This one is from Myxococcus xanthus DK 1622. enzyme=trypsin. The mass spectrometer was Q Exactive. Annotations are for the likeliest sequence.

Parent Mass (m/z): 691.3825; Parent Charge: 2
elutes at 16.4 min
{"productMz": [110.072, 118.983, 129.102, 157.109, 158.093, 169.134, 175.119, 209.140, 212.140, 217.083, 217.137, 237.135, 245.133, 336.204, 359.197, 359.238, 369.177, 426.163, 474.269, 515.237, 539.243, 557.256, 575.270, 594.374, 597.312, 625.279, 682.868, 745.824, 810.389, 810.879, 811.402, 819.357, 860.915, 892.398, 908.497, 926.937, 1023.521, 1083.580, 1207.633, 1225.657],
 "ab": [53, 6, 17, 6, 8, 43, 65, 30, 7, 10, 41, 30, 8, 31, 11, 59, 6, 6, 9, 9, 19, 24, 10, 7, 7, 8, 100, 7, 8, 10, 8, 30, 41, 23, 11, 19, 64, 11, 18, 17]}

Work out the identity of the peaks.
157.109 is y1-H2O; 158.093 is y1-NH3; 175.119 is y1; 359.238 is y3; 474.269 is y4; 594.374 is b6; 682.868 is precursor-NH3^2; 908.497 is b9; 1023.521 is b10; 1083.580 is y10; 1207.633 is b12; 1225.657 is y12

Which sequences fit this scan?
RAAPVVQGEDLAR, 99%